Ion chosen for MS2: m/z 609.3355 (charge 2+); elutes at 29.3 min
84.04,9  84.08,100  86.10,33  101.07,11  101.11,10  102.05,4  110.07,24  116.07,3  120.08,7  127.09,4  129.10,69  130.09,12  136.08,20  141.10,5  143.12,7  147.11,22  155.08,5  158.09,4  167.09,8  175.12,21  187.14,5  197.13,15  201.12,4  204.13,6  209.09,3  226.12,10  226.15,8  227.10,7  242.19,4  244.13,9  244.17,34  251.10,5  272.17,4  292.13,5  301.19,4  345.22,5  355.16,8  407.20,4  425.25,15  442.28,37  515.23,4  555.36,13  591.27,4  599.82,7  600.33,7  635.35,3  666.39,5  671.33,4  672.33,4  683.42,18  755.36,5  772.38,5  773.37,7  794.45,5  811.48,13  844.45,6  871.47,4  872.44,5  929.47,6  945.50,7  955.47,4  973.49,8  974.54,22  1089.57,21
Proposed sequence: KDYQQLPGLR
Est. probability: 99%
Modified residues: none | Molecular formula: C54H88N16O16 | Theoretical neutral mass: 1216.6564 Da | Precursor mass error: +0.0 ppm | Matched intensity: 52% | Cleavages seen: 7 of 9 | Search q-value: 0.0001 | Source protein: DNA recombination protein RmuC (rmuC, P0AG72) | Observed mass: 1216.656 Da
Peak assignments: y1+ 175.12; y4+ 442.28; y5+ 555.36; y6+ 683.42; y7+ 811.48; y8+ 974.54; y9+ 1089.57; b2+ 244.13; b3+ 407.20; y1-NH3+ 158.09; y4-NH3+ 425.25; y6-NH3+ 666.39; y7-NH3+ 794.45; b2-H2O+ 226.12; b2-NH3+ 227.10; a1+ 101.11; parent-H2O++ 600.33; immonium Q-NH3 84.04; immonium K-NH3 84.08; immonium L/I 86.10; immonium Q 101.07; immonium Y 136.08

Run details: Biological source: Escherichia coli. Digestion enzyme: trypsin. Instrument = Q Exactive; fragmentation = HCD.